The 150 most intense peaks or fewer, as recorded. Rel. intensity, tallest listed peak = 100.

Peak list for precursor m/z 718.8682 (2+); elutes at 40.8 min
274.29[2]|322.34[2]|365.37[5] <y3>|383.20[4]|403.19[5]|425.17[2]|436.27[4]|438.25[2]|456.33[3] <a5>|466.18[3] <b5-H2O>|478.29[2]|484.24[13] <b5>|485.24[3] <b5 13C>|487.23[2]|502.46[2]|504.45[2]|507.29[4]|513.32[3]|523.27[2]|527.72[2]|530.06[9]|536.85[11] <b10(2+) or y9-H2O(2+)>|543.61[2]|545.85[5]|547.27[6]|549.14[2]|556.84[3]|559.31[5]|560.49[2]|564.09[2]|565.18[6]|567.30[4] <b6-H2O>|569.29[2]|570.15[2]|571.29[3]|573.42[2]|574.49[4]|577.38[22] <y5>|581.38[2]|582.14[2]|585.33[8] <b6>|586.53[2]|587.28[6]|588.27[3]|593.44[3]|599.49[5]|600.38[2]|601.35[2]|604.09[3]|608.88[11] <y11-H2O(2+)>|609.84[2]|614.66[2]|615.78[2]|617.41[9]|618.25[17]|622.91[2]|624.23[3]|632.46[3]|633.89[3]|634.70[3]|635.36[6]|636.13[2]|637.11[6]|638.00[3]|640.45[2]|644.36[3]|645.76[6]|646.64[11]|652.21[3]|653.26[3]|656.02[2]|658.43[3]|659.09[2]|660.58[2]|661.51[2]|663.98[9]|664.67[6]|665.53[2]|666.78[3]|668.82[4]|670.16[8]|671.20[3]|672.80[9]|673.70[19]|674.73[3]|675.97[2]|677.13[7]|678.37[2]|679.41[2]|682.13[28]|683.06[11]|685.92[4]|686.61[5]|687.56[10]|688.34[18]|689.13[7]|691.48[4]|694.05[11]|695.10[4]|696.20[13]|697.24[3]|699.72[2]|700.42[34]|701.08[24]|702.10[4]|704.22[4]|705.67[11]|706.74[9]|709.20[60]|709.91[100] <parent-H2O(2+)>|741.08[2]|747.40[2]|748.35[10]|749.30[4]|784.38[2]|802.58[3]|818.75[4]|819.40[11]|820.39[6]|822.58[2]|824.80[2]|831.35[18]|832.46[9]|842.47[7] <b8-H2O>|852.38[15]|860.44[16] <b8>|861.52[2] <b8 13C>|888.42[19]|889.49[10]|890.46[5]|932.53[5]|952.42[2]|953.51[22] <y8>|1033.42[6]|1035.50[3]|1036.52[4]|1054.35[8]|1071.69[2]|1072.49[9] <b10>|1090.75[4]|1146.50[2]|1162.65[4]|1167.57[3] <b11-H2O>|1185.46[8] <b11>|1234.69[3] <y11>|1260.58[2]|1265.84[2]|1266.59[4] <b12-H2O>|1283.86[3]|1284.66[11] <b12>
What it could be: {"MASGHTFQPDLVK[+6.0201]": "99%"}
Elemental formula: C57[13C]6H99N17O19S; Mass error: -0.5 ppm; Bond coverage: 7 of 12; From protein: Acetoacetyl-CoA synthetase (Aacs, Q9D2R0); Organism: Mus musculus

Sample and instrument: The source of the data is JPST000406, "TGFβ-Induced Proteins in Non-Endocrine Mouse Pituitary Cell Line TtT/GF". Biological source: Mus musculus. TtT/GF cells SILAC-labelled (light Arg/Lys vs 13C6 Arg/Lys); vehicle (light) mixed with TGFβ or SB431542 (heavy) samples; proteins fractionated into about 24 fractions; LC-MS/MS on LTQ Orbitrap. Conditions of this sample: strain: TtT/GF; material: cultured cells; silac mix: vehicle (light) and SB431542 TGFβ receptor I inhibitor (heavy); fraction: fraction 14. Protease used: trypsin. The peptides were measured on LTQ Orbitrap. Expect fragment mass errors of up to 0.5 m/z.